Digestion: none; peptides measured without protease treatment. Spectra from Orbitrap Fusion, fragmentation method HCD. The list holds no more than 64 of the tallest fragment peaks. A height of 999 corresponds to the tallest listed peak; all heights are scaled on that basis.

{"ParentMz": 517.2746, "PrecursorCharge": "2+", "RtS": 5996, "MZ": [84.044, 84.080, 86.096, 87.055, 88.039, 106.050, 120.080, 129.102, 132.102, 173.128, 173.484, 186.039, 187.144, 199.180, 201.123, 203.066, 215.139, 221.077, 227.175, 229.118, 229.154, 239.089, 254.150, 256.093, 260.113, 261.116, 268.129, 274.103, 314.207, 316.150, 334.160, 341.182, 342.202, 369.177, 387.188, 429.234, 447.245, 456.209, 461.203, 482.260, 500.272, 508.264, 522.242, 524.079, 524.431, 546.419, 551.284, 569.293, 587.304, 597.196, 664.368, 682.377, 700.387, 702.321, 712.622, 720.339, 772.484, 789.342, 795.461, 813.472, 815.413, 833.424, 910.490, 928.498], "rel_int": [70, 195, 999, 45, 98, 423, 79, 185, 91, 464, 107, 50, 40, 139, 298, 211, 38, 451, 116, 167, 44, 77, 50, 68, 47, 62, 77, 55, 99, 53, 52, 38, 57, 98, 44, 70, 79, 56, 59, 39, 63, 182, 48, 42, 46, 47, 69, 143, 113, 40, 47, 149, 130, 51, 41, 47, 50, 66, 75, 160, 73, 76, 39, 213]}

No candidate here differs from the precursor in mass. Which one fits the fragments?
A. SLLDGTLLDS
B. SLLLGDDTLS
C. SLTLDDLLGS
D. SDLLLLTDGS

A

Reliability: very strong
Assigned peaks: 86.096 (imm. L/I), 88.039 (y_1-H2O), 106.050 (y_1), 173.128 (a_2), 187.144 (internal TL-CO), 199.180 (internal LL-CO), 201.123 (b_2), 203.066 (y_2-H2O), 215.139 (internal TL), 221.077 (y_2), 227.175 (internal LL), 229.118 (internal LD), 256.093 (internal DGT-H2O), 274.103 (internal DGT), 314.207 (b_3), 316.150 (y_3-H2O), 334.160 (y_3), 342.202 (internal LLD), 387.188 (internal LDGT), 429.234 (b_4), 447.245 (y_4), 508.264 (precursor-H2O(2+)), 569.293 (b_6-H2O), 587.304 (b_6), 682.377 (b_7-H2O), 700.387 (b_7), 720.339 (y_7), 795.461 (b_8-H2O), 813.472 (b_8), 815.413 (y_8-H2O), 833.424 (y_8), 910.490 (b_9-H2O), 928.498 (b_9)